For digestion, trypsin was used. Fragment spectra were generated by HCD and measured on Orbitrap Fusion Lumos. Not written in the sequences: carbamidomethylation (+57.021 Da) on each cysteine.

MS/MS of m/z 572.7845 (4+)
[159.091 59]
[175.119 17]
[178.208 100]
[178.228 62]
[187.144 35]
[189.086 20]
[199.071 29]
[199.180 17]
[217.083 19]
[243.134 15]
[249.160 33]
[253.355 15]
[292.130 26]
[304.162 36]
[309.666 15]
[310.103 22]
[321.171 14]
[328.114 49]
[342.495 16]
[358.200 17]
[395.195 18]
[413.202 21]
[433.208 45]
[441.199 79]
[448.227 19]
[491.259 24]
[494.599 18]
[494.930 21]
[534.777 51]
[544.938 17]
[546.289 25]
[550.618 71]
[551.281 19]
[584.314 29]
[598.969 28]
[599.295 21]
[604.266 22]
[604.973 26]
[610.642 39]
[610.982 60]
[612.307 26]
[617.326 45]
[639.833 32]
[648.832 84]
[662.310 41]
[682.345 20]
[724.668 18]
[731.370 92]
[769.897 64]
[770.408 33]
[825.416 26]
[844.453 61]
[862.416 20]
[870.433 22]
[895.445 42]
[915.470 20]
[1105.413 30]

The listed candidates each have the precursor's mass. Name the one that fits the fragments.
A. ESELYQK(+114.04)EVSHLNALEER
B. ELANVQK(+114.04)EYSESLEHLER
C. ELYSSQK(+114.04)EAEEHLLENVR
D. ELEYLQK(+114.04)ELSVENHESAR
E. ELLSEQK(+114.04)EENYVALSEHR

ESELYQK(+114.04)EVSHLNALEER, labeled A. Per candidate, the matched b and y ions number 15 for A, 3 for B, 3 for C, 3 for D and 3 for E.

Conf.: confident, 99%
Fragment annotation:
mz,ion
175.119,y1 +R
304.162,y2 +E
433.208,y3 +E
546.289,y4 +L
617.326,y5 +A
731.370,y6 +N
844.453,y7 +L
491.259,y8^2 +H
534.777,y9^2 +S
584.314,y10^2 +V
648.832,y11^2 +E
769.897,y12^2 +K(+114.04)
915.470,y14^2 +YQ
610.642,y14^3
217.083,b2 +ES
639.833,y11-H2O^2
825.416,y13-NH3^2
199.071,b2-H2O
328.114,b3-H2O
441.199,b4-H2O
604.266,b5-H2O
189.086,a2
243.134,int. EL
292.130,int. YQ
610.982,y14^3 iso1